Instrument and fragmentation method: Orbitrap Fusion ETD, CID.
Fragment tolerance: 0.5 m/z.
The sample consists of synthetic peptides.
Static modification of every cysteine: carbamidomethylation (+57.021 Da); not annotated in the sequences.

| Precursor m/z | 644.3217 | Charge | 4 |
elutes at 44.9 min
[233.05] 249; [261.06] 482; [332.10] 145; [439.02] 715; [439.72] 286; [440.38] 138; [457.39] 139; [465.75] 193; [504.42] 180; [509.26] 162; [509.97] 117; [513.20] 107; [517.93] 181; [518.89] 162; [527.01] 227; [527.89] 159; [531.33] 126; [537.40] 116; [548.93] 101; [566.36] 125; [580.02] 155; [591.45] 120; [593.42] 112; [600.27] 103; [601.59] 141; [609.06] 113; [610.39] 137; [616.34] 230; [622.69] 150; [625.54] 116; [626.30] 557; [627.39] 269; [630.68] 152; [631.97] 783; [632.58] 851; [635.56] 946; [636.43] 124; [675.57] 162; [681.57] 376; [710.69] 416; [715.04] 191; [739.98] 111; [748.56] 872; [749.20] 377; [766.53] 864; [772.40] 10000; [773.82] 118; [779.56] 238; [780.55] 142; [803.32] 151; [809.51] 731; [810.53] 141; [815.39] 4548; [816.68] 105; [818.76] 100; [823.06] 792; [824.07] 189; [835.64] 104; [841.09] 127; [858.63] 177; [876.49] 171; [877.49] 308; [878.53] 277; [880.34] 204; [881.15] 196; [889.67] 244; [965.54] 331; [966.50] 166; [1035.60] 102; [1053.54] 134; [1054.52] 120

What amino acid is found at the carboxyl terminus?
Lysine (K)

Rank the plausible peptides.
MEANSGRLASELNHVQEVLEGYK 99%

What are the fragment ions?
233.05 = a2, 261.06 = b2, 681.57 = y18^3+, 710.69 = y19^3+, 748.56 = y20^3+, 766.53 = y21-NH3^3+ or y21-H2O^3+, 772.40 = y21^3+, 779.56 = y13^2+, 815.39 = y22^3+, 823.06 = y14^2+, 965.54 = y8, 966.50 = y8 13C

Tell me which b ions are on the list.
b2.

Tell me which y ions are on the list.
y8, y13, y14, y18, y19, y20, y21 and y22.